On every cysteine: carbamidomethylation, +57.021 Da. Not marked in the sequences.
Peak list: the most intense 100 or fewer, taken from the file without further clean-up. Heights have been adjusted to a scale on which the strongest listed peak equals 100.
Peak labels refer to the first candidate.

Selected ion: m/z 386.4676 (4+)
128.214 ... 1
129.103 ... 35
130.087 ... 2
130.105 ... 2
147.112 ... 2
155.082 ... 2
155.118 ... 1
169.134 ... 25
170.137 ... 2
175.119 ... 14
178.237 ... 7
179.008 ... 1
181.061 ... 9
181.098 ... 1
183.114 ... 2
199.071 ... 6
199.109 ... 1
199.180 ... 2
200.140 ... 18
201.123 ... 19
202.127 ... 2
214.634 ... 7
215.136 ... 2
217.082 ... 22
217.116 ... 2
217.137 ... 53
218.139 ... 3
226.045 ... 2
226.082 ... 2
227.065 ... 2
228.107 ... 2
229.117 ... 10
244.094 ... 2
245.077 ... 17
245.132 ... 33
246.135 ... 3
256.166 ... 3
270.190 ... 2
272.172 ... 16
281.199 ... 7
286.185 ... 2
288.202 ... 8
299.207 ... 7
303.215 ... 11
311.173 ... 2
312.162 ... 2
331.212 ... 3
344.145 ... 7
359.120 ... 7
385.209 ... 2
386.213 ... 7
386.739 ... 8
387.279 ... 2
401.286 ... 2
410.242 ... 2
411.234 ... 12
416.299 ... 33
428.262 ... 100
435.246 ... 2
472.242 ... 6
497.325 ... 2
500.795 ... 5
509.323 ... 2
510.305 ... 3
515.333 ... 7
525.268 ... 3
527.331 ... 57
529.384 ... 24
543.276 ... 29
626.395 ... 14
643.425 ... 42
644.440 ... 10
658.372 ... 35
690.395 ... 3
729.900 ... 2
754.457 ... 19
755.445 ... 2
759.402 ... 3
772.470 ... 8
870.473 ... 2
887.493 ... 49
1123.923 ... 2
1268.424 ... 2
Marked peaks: 887.49 -> y7+, 643.43 -> y5+, 129.10 -> y1-H2O+, 416.30 -> y3+, 543.28 -> b5+, 529.38 -> y4+, 754.46 -> y6-H2O+, 200.14 -> b2+, 626.40 -> y5-NH3+, 303.22 -> y2+, 772.47 -> y6+, 344.15 -> int VED, 359.12 -> int DEN, 299.21 -> b3+, 281.20 -> b3-H2O+, 472.24 -> int KVED, 500.80 -> y8++, 525.27 -> b5-H2O+, 147.11 -> y1+, 435.25 -> y7-H2O++, 286.19 -> y2-NH3+, 870.47 -> y7-NH3+, 755.45 -> y6-NH3+, 410.24 -> b4-H2O+, 130.09 -> y1-NH3+, 183.11 -> b2-NH3+, 130.11 -> y1-H2O+ M+1
Shortlist: {"AKVEDIDENLLRK": "99%"}
Modifications: none; Cleavages seen: 10 of 12; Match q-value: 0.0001; Observed mass: 1541.841 Da

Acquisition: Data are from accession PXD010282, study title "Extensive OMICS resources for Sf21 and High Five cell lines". The study covers Spodoptera frugiperda and Trichoplusia ni. Experimental condition: strain: High Five; material: cells; extract: tryptic peptides, high pH reversed-phase prefractionated; method: MaxQuant Andromeda peak list, HCD FTMS. Peptides were produced with trypsin as the protease. Where isotope peaks gave a fragment's charge, it was converted to its singly charged m/z.